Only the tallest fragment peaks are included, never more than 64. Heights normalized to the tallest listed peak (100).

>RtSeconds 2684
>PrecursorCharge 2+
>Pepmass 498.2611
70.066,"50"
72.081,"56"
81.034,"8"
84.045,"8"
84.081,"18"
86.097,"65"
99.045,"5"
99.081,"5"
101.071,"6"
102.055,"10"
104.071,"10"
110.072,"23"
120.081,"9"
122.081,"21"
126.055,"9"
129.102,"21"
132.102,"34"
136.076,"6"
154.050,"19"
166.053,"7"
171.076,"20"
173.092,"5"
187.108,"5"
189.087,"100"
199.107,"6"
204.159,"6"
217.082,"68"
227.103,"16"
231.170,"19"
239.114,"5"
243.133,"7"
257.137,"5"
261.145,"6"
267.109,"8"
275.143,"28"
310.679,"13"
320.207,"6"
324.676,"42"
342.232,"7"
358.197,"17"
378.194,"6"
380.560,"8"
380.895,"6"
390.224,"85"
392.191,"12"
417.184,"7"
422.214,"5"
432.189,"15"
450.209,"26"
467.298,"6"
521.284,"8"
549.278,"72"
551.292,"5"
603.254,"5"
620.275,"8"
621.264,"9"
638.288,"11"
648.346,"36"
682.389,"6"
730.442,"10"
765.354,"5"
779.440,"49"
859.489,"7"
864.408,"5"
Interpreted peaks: 132.10 [y1], 231.17 [y2], 467.30 [y4], 682.39 [y6], 779.44 [y7], 390.22 [y7 2+], 217.08 [b2], 765.35 [b7], 189.09 [a2], 199.11 [int(EP-CO)], 227.10 [int(EP)], 450.21 [int(PSQH)], 549.28 [int(PSQHV)], 648.35 [int(PSQHVV)], 70.07 [imm(P)], 72.08 [imm(V)], 84.05 [imm(E-H2O)], 86.10 [imm(L/I)], 101.07 [imm(Q)], 102.06 [imm(E)], 110.07 [imm(H)]
Rank 1: SEPSQHVVL - 99%
Modifications: none
Formula: C43H70N12O15
Calculated monoisotopic mass: 994.5084 Da
Mass error: -0.7 ppm
Matched intensity: 63%
Backbone bonds with an ion: 5 of 8
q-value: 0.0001
Organism: Homo sapiens
Residues whose order the peaks leave open: S1-E2, S4-Q5, H6-V7

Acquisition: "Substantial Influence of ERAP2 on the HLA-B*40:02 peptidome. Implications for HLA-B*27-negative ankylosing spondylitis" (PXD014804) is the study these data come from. Species of origin: Homo sapiens. The sample: strain: HMy2.C1R transfected with HLA-B*40:02; material: B lymphoblastoid cells; extract: HLA class I-bound peptides (W6/32 immunoaffinity, acid elution). Protease digestion: not performed. Recorded with HCD fragmentation (instrument: Q Exactive).